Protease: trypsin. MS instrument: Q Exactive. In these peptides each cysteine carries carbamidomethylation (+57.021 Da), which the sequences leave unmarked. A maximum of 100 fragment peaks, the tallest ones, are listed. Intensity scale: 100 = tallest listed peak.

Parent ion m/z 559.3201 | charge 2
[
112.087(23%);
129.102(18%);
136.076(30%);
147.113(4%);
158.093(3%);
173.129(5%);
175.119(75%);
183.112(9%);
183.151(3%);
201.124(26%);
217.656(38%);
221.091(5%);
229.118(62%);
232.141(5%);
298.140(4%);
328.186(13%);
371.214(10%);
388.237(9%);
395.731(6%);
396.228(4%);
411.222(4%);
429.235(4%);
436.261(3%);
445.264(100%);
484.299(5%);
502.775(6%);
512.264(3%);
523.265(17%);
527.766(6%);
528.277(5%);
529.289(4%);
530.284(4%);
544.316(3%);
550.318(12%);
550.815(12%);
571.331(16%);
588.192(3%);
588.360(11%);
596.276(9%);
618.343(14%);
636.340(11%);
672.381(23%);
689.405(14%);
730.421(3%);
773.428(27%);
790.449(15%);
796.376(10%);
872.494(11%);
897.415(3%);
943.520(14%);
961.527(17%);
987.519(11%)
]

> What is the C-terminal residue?
Arginine, i.e. R.

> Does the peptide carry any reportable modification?
No, none to report.

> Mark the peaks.
175.119	y1
388.237	y3
588.360	y5
689.405	y6
790.449	y7
395.731	y7^2
445.264	y8^2
502.775	y9^2
229.118	b2
328.186	b3
429.235	b4
530.284	b5
943.520	b9
158.093	y1-17
371.214	y3-17
484.299	y4-17
571.331	y5-17
672.381	y6-17
773.428	y7-17
872.494	y8-17
436.261	y8-18^2
987.519	y9-17
411.222	b4-18
201.124	a2
550.318	parent-18^2
112.087	imm(R-17)
550.815	parent-18^2 13C

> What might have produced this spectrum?
LDVTTSIGRR, probability 99%